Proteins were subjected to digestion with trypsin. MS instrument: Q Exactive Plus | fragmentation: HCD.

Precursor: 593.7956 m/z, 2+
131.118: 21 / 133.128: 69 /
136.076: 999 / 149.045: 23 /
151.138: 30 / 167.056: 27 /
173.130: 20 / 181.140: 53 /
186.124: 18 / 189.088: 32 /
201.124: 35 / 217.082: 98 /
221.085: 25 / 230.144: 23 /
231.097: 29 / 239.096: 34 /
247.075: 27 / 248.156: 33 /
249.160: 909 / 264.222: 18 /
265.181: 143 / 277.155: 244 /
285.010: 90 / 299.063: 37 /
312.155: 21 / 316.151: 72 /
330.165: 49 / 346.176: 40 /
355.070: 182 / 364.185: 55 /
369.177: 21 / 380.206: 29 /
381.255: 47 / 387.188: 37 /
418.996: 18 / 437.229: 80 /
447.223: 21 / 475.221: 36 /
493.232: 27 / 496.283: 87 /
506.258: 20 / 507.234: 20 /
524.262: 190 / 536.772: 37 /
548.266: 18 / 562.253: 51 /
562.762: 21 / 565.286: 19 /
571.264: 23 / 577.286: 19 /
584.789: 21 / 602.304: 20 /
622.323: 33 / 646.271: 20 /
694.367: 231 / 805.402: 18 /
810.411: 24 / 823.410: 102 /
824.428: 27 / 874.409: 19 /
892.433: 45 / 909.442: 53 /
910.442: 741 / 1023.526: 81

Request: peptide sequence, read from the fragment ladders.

Since the precursor at m/z 593.7956 has charge 2+, its neutral mass is 1185.577 Da.

Stepping through the y ions from the C-terminus, beginning from water plus a proton (19.018):
y1 151.138: +132.120 = K(+4.03)
y2 265.181: +114.043 = N
y3 380.206: +115.025 = D
y4 437.229: +57.023 = G
y5 524.262: +87.033 = S
y7 694.367: +170.105 = a gap (could be A + V, or G + L/I, in either order)
y8 823.410: +129.043 = E
y9 910.442: +87.032 = S
y10 1023.526: +113.084 = L/I
Mass difference, last y ion to MH+: 163.06 = Y

In the b series, reading runs from the N-terminus and begins at a proton (1.007):
b2 277.155: +276.148 = a gap (could be L/I + Y, in either order)
b3 364.185: +87.030 = S
b4 493.232: +129.047 = E

From these steps alone: YLSE{170.105}SGDNK(+4). Each L may be isoleucine.

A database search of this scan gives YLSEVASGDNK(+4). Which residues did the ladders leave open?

VA weighs 170.106, for the gap of 170.105.
The whole peptide comes to 1185.582 Da, against 1185.577 measured.

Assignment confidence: 99%
Interpreted peaks: 133.128 (y1-H2O); 136.076 (Imm-Y); 151.138 (y1); 173.130 (int(LS-CO)); 189.088 (int(SE-CO)); 201.124 (int(LS)); 217.082 (int(SE)); 248.156 (y2-NH3); 249.160 (a2); 265.181 (y2); 277.155 (b2); 312.155 (int(LSE-H2O)); 316.151 (int(SEV)); 330.165 (int(LSE)); 346.176 (b3-H2O); 364.185 (b3); 380.206 (y3); 387.188 (int(SEVA)); 437.229 (y4); 475.221 (b4-H2O); 493.232 (b4); 507.234 (y5-NH3); 524.262 (y5); 577.286 (y6-H2O); 584.789 (prec-H2O++); 694.367 (y7); 805.402 (y8-H2O); 823.410 (y8); 892.433 (y9-H2O); 910.442 (y9); 1023.526 (y10)